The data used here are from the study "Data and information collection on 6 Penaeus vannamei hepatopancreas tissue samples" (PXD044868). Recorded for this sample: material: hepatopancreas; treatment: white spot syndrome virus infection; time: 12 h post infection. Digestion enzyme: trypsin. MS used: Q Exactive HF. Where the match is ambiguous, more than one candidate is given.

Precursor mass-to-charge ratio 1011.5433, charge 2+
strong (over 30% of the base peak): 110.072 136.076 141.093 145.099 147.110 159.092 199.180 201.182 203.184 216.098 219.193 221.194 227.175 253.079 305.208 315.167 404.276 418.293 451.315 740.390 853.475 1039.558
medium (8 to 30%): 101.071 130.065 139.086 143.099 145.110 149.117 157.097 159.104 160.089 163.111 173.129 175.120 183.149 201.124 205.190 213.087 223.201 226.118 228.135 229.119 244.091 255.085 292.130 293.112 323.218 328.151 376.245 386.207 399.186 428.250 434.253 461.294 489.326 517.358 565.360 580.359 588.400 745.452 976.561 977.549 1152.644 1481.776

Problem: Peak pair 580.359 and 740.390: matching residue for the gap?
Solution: The interval measures 160.031 and matches cysteine (C) with carbamidomethylation, residue mass 160.031.

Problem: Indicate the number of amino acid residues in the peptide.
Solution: Residues: 14.

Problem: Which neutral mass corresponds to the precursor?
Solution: 2021.072 Da, where the mass equals 2 times (m/z − 1.00728).

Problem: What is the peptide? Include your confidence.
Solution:
1. LISQVAEEIWIC[Carbamidomethyl]EK[iTRAQ8plex]	almost certain

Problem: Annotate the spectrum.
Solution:
451.315,y1
580.359,y2
740.390,y3
853.475,y4
1039.558,y5
1152.644,y6
1481.776,y9
227.175,b2
199.180,a2
315.167,int(SQV)
428.250,int(ISQV)
101.071,Q immonium
159.092,W immonium

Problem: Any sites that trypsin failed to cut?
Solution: Zero missed sites.

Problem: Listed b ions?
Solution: b2.